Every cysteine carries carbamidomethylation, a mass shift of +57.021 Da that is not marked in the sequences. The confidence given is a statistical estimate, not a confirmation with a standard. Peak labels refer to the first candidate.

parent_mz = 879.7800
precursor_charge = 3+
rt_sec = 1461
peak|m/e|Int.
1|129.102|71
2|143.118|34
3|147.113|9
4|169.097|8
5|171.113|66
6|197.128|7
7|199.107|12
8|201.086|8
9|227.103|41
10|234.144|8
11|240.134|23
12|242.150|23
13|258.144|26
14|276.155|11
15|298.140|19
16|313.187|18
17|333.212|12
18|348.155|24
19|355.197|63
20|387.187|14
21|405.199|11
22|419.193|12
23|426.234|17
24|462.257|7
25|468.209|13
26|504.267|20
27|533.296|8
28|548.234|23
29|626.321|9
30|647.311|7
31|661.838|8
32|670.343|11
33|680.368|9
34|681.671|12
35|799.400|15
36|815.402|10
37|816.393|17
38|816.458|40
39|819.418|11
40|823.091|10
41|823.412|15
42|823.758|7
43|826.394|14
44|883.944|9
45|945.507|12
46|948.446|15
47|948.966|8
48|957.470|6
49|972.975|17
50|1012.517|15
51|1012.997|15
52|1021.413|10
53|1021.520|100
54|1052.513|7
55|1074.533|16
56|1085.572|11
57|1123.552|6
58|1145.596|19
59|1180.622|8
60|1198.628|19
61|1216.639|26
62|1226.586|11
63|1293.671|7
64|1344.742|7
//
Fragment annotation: 147.113 is y1, 276.155 is y2, 405.199 is y3, 504.267 is y4, 1074.533 is y9, 972.975 is y18(2+), 799.400 is y22(3+), 171.113 is b2, 242.150 is b3, 129.102 is y1-18, 258.144 is y2-18, 387.187 is y3-18, 1012.997 is y19-17(2+), 143.118 is a2, 298.140 is int. APE, 313.187 is int. PSK, 355.197 is int. PEK, 426.234 is int. APEK, 468.209 is int. PPASD, 670.343 is int. PSKVEE
Call: AVAPEKPPASDETKAAEEPSKVEEK
Confidence: 90%
Next best: none in contention
PTMs: none; Molecular formula: C113H185N29O43; Error: +0.0 ppm; Matched intensity: 43%; Protein match: Myristoylated alanine-rich C-kinase substrate (MARCKS, P29966); Location: 243-267; Species: Homo sapiens; Precursor neutral mass: 2636.318 Da

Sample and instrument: organism=Homo sapiens. Sample conditions: clinical group: histologically normal; time: fetal; material: gut; extract: basic reversed-phase peptide fractionation; method: basic reversed-phase fractionation, LTQ Orbitrap Elite; fraction: 06. The spectra were recorded with HCD fragmentation.